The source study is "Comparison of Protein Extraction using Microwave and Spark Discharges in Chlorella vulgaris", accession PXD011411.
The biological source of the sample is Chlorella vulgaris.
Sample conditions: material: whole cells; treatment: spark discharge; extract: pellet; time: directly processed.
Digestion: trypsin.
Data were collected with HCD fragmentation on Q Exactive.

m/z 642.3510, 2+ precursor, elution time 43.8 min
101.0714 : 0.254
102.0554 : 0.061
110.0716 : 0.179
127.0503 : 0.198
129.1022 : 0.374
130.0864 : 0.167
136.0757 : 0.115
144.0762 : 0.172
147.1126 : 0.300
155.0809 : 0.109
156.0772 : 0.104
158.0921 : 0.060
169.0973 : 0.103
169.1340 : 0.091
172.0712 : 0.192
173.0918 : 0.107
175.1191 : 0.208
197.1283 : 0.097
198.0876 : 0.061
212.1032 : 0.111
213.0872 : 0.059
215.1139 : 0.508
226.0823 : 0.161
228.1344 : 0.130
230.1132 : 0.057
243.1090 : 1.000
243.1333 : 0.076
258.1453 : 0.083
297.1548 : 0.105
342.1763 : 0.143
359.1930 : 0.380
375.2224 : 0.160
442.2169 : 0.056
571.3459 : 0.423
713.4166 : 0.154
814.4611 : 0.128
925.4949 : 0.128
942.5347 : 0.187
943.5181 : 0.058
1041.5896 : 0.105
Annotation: immonium Q (101.07) | immonium E (102.06) | y1-H2O (129.10) | y1-NH3 (130.09) | a1 (144.08) | y1 (147.11) | TA-H2O internal (155.08) | AP internal (169.10) | PV-CO internal (169.13) | b1 (172.07) | TA internal (173.09) | PV internal (197.13) | QT-H2O internal (212.10) | a2 (215.11) | b2-NH3 (226.08) | VQ internal (228.13) | QT internal (230.11) | b2 (243.11) | y2-H2O (258.15) | b3 (342.18) | y3 (375.22) | y5 (571.35) | y7 (713.42) | y8 (814.46) | y9-NH3 (925.49) | y10 (1041.59)
Best match: (+57.02)-NAVQTAAPVVEK (85%)
Mods: carbamidomethylation on the N-terminus | Formula: C55H94N16O19 | Calculated mass: 1282.6881 Da | Mass error: -0.5 ppm | Share of listed intensity explained: 74% | Neutral mass: 1282.687 Da | Residues the ladder does not order: P8-V9, V10-E11